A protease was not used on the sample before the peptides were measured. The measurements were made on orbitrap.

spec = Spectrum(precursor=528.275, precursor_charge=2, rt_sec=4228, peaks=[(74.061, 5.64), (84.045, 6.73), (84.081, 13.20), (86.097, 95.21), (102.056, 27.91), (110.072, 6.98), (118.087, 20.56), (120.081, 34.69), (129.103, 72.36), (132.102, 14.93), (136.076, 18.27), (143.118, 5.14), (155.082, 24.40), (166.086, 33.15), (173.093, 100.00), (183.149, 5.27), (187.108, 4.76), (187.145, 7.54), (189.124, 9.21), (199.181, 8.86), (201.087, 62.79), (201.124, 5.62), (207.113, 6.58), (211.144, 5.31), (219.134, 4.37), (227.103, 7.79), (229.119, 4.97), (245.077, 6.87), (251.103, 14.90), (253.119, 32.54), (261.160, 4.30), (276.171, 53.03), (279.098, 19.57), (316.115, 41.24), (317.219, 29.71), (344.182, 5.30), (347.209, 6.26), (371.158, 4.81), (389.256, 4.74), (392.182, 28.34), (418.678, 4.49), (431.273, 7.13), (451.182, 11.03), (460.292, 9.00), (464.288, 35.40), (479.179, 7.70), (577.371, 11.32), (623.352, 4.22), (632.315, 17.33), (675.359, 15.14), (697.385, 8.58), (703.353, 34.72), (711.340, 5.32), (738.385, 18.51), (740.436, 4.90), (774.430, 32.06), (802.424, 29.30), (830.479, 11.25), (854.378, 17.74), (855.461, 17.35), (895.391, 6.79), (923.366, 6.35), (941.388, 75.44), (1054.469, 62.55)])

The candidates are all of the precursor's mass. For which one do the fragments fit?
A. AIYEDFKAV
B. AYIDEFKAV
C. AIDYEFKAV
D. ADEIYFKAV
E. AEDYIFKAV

It is E, AEDYIFKAV.

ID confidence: 0.99
Peak labels:
84.045: immonium E-H2O
84.081: immonium K-NH3
86.097: immonium L/I
102.056: immonium E
118.087: y1
120.081: immonium F
136.076: immonium Y
173.093: a2
189.124: y2
201.087: b2
316.115: b3
317.219: y3
347.209: FKA internal
389.256: IFK internal
392.182: DYI internal
451.182: a4
460.292: IFKA internal
464.288: y4
479.179: b4
577.371: y5
740.436: y6
855.461: y7